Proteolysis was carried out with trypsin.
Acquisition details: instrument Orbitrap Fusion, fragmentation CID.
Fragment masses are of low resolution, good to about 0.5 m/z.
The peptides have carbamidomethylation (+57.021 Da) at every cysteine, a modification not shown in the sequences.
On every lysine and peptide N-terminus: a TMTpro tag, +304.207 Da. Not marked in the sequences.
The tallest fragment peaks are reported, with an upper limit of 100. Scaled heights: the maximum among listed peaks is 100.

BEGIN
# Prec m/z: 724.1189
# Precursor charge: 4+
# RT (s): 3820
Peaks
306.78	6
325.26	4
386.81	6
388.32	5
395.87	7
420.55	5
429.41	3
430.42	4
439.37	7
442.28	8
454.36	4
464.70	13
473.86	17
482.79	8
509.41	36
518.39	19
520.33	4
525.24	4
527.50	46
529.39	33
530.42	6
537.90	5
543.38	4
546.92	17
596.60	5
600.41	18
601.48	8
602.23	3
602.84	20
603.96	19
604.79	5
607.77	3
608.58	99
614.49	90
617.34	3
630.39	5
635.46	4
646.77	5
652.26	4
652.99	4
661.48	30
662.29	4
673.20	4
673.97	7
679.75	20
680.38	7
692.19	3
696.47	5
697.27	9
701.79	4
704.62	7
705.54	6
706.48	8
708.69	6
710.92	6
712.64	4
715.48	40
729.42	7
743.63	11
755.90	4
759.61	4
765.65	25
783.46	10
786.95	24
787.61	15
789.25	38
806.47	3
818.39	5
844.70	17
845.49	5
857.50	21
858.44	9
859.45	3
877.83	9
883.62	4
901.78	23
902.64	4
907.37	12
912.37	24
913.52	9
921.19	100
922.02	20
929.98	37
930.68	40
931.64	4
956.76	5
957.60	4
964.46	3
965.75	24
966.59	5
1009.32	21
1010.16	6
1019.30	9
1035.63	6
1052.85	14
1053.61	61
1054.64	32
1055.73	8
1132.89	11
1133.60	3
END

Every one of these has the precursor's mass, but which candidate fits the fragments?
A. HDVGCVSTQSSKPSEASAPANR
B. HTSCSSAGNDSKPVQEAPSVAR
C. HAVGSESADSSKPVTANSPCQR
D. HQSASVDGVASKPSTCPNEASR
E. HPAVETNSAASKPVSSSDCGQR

Answer: B

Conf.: 99%
Marked peaks:
529.39,y5
600.41,y6
729.42,y7
857.50,y8
1053.61,y10
527.50,y10++
743.63,y11++
786.95,y12++
844.70,y13++
901.78,y14++
929.98,y15++
965.75,y16++
1009.32,y17++
1052.85,y18++
1132.89,y19++
442.28,b1
543.38,b2
630.39,b3
964.46,b6
482.79,b6++
518.39,b7++
546.92,b8++
661.48,b10++
921.19,b12++
1019.30,b14++
765.65,b16+++
789.25,b17+++
907.37,b21+++
530.42,y5 isotope
601.48,y6 isotope
858.44,y8 isotope
1054.64,y10 isotope